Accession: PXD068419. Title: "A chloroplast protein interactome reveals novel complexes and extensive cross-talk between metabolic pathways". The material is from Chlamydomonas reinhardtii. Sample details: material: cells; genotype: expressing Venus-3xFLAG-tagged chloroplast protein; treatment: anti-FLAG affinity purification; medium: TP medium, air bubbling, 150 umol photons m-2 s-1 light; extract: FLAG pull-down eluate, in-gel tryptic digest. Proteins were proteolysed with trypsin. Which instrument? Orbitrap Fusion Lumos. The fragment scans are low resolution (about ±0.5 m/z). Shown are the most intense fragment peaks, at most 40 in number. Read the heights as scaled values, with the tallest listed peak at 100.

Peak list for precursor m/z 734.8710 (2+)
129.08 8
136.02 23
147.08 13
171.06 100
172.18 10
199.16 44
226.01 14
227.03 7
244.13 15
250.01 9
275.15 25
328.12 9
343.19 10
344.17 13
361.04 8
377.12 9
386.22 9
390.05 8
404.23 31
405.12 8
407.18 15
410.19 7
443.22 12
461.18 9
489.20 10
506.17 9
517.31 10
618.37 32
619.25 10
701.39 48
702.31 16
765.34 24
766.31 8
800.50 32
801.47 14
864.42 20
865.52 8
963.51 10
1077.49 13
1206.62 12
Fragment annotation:
147.08,y1
275.15,y3
404.23,y4
517.31,y5
618.37,y6
765.34,y7
864.42,y8
199.16,b2
328.12,b3
129.08,y1-H2O
386.22,y4-H2O
171.06,a2
136.02,Y immonium
405.12,y4 iso1
619.25,y6 iso1
766.31,y7 iso1
865.52,y8 iso1
Peptide call: VVENYVM[Oxidation]TIEGAK (0.99)
Modifications: oxidation on M7 | Formula: C64H105N15O22S | Theoretical neutral mass: 1467.7279 Da | Precursor mass error: -0.3 ppm | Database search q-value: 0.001 | Protein: Flagellar associated protein (CHLRE_12g544450v5, A0A2K3D6N5) | Precursor neutral mass: 1467.727 Da | Stretches of unproven order: N4-Y5, G11-A12